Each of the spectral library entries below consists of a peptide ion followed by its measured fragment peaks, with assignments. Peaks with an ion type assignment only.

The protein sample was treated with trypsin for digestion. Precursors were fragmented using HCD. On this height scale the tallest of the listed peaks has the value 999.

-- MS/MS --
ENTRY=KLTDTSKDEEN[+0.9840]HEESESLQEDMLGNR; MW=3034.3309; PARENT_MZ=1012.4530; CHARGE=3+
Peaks
175.119[286](y1+)  242.187[266](b2+)  346.183[529](y3+)
458.261[569](b4+)  590.308[766](y5+)  700.319[427](b12++)
705.333[440](y6+)  755.838[124](b13-H2O++)  764.842[517](b13++)
774.433[271](b7+)  820.358[171](b14-H2O++)  829.368[610](b14++)
834.375[672](y7+)  863.872[145](b15-H2O++)  871.448[100](b8-H2O+)
872.884[101](b15++)  887.389[439](y15++)  889.464[137](b8+)
928.395[146](b16-H2O++)  937.409[520](b16++)  944.892[112](y16++)
945.405[168](y8-NH3+)  962.435[819](y8+)  971.906[107](b17-H2O++)
972.415[160](b17-NH3++)  1006.449[999](parent-H2O+++)  1018.507[126](b9+)
1028.447[106](b18-H2O++)  1037.459[147](b18++)  1073.944[156](y18++)
1075.520[444](y9+)  1101.485[102](b19++)  1147.541[141](b10+)
1162.554[887](y10+)  1223.516[134](b21++)  1239.014[164](y21++)
1262.579[377](b11+)  1280.545[113](b22-NH3++)  1289.057[133](b22++)
1289.543[405](y22++)  1291.591[377](y11+)  1338.553[123](y23-NH3++)
1378.630[828](y12+)  1388.577[111](y24-H2O++)  1397.600[535](y24++)
1454.129[238](y25++)  1507.664[467](y13+)  1508.678[526](y13+ isotope)
1636.693[362](y14+)  1637.706[453](y14+ isotope)
Est. probability: 0.99